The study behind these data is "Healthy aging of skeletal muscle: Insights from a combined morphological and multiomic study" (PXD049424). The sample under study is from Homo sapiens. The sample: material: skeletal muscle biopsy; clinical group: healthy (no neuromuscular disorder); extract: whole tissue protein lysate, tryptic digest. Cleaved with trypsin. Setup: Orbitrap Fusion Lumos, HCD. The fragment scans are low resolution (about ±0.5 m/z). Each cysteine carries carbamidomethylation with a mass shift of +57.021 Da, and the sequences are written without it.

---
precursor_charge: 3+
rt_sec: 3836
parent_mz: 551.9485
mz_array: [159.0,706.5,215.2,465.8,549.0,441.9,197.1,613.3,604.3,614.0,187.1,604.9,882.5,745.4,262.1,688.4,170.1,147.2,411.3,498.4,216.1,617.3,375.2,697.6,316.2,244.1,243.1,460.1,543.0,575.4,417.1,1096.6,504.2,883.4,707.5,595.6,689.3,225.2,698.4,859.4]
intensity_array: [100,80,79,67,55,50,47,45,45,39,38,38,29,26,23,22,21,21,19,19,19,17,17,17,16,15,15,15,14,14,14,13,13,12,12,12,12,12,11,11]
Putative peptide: ELWETLHQLEIDK [highly likely]
Formula: C75H116N18O24
Theoretical neutral mass: 1652.8410 Da
Backbone bonds with an ion: 11 of 12
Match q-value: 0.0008
Source protein: Troponin T, fast skeletal muscle (TNNT3, P45378)
Residues: 213-225
Protein's organism: Homo sapiens
Neutral mass: 1652.824 Da
Interpreted peaks:
- 147.2: y1
- 262.1: y2
- 375.2: y3
- 504.2: y4
- 617.3: y5
- 745.4: y6
- 882.5: y7
- 441.9: y7^2
- 498.4: y8^2
- 1096.6: y9
- 549.0: y9^2
- 613.3: y10^2
- 706.5: y11^2
- 243.1: b2
- 244.1: y2-18
- 604.3: y10-18^2
- 225.2: b2-18
- 411.3: b3-18
- 215.2: a2
- 159.0: immonium W
- 883.4: y7 13C